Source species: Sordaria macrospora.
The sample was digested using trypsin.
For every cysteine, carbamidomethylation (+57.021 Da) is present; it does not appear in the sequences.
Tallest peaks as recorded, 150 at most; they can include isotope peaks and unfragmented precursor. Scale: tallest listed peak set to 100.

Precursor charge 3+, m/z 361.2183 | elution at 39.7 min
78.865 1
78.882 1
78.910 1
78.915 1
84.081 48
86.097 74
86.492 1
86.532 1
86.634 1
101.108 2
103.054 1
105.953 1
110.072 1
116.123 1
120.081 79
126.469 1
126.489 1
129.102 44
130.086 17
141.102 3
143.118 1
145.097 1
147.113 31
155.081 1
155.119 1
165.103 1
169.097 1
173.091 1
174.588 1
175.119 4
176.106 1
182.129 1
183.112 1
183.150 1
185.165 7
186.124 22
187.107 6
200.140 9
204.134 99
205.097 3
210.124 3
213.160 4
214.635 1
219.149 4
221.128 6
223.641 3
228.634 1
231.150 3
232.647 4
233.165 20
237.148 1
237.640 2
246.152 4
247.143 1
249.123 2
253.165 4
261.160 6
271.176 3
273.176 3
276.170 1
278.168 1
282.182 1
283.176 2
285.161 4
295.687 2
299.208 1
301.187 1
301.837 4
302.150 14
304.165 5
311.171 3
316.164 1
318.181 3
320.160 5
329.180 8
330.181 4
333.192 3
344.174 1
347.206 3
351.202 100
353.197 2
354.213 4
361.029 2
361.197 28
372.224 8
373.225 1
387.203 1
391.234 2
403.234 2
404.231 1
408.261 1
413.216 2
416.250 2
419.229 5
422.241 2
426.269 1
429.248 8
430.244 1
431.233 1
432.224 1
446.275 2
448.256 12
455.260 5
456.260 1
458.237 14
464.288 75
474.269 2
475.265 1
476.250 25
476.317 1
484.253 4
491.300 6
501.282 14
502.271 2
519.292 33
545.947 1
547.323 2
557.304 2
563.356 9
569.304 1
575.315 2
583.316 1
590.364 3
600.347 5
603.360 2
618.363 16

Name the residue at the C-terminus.
Lysine [K].

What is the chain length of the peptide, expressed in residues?
Residues: 10.

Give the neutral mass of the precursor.
Applying (m/z − 1.00728) × 3 yields 1080.633 Da.

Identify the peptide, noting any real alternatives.
AKATFVLFGK
Estimated probability: 0.99

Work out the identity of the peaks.
y3	351.202
y2	204.134
imm F	120.081
y4	464.288
imm L/I	86.097
imm K-NH3	84.081
y1-H2O	129.102
b5	519.292
y1	147.113
y2-H2O	186.124
LF-CO internal	233.165
y1-NH3	130.086
b6	618.363
ATF-H2O internal	302.150
b5-H2O	501.282
KATF internal	448.256
y5	563.356
b2	200.140
b4	372.224
VL-CO internal	185.165
LF internal	261.160
a5	491.300
TF-CO internal	221.128
y2-NH3	187.107
b6-H2O	600.347
ATFV internal	419.229
ATF internal	320.160
b3-H2O	253.165
b4-H2O	354.213
FV-CO internal	219.149
VL internal	213.160
y4++	232.647
y6-NH3++	347.206
a6	590.364
LFG internal	318.181
b3	271.176
y3-H2O	333.192
FG internal	205.097
imm K	101.108
b5-NH3	502.271
y4-H2O	446.275
KAT-H2O internal	283.176
TF internal	249.123
AT-CO internal	145.097
AT internal	173.091
AT-H2O internal	155.081
FV internal	247.143
y5++	282.182
b2-H2O	182.129
KAT internal	301.187
b2-NH3	183.112
y3++	176.106
b4 iso1	373.225

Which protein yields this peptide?
Enoyl reductase (ER) domain-containing protein (SMACR_06438, A0A8S8ZKD0), residues 258 to 267.

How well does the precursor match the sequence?
Since the calculated m/z is 361.2183, the error works out to -0.1 ppm.

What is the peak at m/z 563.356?
m/z 563.356 is labelled y5, which refers to the last 5 residues (VLFGK), charge 1+.